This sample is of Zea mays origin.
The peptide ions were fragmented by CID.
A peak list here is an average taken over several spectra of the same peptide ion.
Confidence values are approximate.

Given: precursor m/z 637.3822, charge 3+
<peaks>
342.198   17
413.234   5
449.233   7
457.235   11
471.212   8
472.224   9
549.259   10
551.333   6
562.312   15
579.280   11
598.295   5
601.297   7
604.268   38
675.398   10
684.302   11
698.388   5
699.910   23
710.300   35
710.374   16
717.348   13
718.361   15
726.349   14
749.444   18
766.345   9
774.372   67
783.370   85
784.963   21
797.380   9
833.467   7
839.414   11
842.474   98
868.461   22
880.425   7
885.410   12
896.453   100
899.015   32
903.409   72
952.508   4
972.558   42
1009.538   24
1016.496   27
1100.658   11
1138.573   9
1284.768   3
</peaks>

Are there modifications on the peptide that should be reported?
No, there is none to report.

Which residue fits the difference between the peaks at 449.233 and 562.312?
Difference 113.079, in line with leucine or isoleucine (L/I) (residue mass 113.084).

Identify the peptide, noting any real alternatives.
LLDAVNAIKPTVLIGTSGK [firm]

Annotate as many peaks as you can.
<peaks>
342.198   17 [b3]
413.234   5 [b4]
449.233   7 [y5]
457.235   11 [?]
471.212   8 [?]
472.224   9 [?]
549.259   10 [?]
551.333   6 [?]
562.312   15 [y6]
579.280   11 [?]
598.295   5 [?]
601.297   7 [?]
604.268   38 [?]
675.398   10 [y7]
684.302   11 [?]
698.388   5 [?]
699.910   23 [y14++]
710.300   35 [?]
710.374   16 [?]
717.348   13 [?]
718.361   15 [?]
726.349   14 [?]
749.444   18 [y15++]
766.345   9 [?]
774.372   67 [?]
783.370   85 [?]
784.963   21 [y16++]
797.380   9 [?]
833.467   7 [y17-H2O++]
839.414   11 [?]
842.474   98 [y17++]
868.461   22 [?]
880.425   7 [?]
885.410   12 [?]
896.453   100 [?]
899.015   32 [y18++]
903.409   72 [?]
952.508   4 [?]
972.558   42 [y10]
1009.538   24 [?]
1016.496   27 [?]
1100.658   11 [y11]
1138.573   9 [?]
1284.768   3 [y13]
</peaks>

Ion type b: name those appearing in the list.
b3 and b4.

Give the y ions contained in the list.
y5, y6, y7, y10, y11, y13, y14, y15, y16, y17 and y18.

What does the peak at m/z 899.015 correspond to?
The ion observed at m/z 899.015 is y18++. It represents the last 18 residues (LDAVNAIKPTVLIGTSGK), charge 2+.